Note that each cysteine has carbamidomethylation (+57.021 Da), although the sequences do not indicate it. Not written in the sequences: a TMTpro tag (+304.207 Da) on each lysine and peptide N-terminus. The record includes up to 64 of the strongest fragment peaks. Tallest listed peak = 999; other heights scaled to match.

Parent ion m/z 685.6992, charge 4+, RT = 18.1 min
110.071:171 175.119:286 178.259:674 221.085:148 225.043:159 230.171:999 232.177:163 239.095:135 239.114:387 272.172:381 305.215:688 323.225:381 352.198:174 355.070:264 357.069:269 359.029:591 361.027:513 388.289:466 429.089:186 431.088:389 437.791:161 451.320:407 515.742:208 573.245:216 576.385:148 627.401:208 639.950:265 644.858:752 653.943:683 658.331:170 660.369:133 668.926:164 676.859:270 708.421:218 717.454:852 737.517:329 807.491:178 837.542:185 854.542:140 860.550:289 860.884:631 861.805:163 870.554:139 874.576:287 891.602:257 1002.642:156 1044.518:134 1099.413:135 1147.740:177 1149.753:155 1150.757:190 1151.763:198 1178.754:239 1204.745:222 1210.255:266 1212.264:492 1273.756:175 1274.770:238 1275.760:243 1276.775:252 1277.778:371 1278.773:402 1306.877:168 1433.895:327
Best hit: KHKPPKVQEK (confident)
Error: +2.7 ppm
Explained intensity: 25%
Protein match: Alpha-actinin-2 (Actn2, Q9JI91)
Order not shown by the fragments: P5-K6, Q8-E9
Peak annotations: 110.071 is immonium H; 305.215 is intact tag; 437.791 is b2(2+); 451.320 is y1; 653.943 is b3(2+); 668.926 is y6(2+); 708.421 is y3; 717.454 is y7(2+); 737.517 is b1; 807.491 is y4; 854.542 is internal PPKVQ; 874.576 is b2; 1306.877 is b3; 1433.895 is y7

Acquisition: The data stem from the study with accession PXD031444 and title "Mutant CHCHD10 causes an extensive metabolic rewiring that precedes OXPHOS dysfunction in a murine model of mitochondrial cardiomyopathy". Taxon: Mus musculus. Recorded for this sample: material: heart. Proteins were cut into peptides with trypsin. Fragmentation was carried out by HCD, with Orbitrap Fusion Lumos as the instrument.